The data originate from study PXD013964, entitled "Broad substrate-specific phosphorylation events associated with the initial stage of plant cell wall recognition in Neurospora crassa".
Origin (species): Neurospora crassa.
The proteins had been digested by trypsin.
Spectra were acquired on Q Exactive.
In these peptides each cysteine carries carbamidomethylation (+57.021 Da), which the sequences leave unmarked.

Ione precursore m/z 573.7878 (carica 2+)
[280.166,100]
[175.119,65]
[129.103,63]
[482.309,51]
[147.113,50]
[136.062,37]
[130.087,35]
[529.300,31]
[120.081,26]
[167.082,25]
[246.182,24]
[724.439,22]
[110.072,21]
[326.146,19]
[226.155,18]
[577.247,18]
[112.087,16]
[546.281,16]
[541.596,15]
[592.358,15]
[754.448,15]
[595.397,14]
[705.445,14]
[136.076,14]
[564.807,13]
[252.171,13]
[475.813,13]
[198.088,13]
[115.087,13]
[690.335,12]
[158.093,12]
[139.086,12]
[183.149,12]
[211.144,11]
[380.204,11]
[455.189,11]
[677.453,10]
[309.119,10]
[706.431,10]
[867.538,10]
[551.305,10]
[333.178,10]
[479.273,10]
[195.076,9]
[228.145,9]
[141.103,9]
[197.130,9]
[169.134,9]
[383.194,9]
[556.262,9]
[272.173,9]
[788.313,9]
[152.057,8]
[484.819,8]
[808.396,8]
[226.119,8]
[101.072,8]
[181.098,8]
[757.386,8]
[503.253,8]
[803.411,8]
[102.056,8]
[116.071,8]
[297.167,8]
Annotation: 112.09 = imm R-17 | 129.10 = y1-18 | 130.09 = y1-17 | 147.11 = y1 | 228.15 = b2 | 246.18 = y2 | 297.17 = b3-98 | 577.25 = b5-98 | 690.34 = b6-98 | 788.31 = b6 | 803.41 = b7-98
Plausible peptides:
  RAS(ph)T(ph)VLIVK, near certain, 99%
Mods: phosphorylation on S3 and phosphorylation on T4; Calculated mass: 1145.5611 Da; Bonds covered: 4 of 8; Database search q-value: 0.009; Observed mass: 1145.561 Da; Residues whose order the peaks leave open: R1-A2, S3-L6